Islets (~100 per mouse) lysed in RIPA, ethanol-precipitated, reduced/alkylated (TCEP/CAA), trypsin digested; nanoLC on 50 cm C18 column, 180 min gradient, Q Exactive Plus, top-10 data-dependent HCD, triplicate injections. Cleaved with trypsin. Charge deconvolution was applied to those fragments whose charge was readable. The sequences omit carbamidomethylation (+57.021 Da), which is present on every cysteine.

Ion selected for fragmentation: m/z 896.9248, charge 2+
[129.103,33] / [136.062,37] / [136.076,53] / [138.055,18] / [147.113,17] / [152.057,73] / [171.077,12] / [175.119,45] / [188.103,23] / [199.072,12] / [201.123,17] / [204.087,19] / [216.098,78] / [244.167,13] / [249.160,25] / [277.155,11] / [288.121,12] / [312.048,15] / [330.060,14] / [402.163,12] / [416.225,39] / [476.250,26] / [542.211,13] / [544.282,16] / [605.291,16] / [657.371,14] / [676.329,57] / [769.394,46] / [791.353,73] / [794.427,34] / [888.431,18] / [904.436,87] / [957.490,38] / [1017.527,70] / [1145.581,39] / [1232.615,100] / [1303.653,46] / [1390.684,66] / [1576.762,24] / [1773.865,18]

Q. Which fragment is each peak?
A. 175.12 y1, 416.23 y4, 544.28 y5, 657.37 y6, 794.43 y7, 957.49 y8, 277.16 b2, 249.16 a2, 136.08 Imm-Y

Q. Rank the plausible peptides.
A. YLDEDTVYHLQPSGR (probable)

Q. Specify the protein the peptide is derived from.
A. S-adenosylmethionine synthase isoform type-1 (Mat1a, Q91X83), residues 236 to 250.